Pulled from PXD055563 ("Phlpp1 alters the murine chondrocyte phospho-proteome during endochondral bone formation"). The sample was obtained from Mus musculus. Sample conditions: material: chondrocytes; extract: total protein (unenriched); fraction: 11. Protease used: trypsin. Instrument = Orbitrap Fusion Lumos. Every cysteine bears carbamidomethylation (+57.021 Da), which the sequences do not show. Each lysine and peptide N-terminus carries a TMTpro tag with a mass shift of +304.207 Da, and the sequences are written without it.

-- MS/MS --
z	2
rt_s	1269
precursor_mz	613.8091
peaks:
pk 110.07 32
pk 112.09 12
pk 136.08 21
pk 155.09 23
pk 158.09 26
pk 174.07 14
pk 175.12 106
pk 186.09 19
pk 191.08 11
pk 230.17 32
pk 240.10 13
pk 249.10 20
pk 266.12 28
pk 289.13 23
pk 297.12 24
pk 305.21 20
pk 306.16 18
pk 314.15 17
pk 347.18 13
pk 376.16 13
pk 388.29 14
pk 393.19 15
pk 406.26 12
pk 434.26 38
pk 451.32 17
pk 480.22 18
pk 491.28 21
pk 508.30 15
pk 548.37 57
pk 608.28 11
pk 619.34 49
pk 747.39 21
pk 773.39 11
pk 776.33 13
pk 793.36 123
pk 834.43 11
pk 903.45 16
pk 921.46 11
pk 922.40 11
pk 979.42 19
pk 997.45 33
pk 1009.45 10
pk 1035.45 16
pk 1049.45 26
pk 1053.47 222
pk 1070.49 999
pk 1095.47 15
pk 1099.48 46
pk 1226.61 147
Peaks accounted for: 175.12 y1, 306.16 y2, 393.19 y3, 480.22 y4, 608.28 y5, 793.36 y7, 434.26 b1, 491.28 b2, 619.34 b3, 747.39 b4, 834.43 b5, 921.46 b6, 158.09 y1-NH3, 289.13 y2-NH3, 376.16 y3-NH3, 776.33 y7-NH3, 903.45 b6-H2O, 406.26 a1, 1226.61 precursor, 314.15 int. GQQ, 112.09 imm(R-NH3), 305.21 intact tag
Peptide call: EGQQSSMR (confidence 99%)
PTMs: only the fixed ones; Elemental formula: C42[13C]7H84N14[15N]2O18S; Calculated monoisotopic mass: 1225.6046 Da; Precursor error: -0.8 ppm; Intensity explained: 30%; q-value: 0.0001; Residues whose order the peaks leave open: none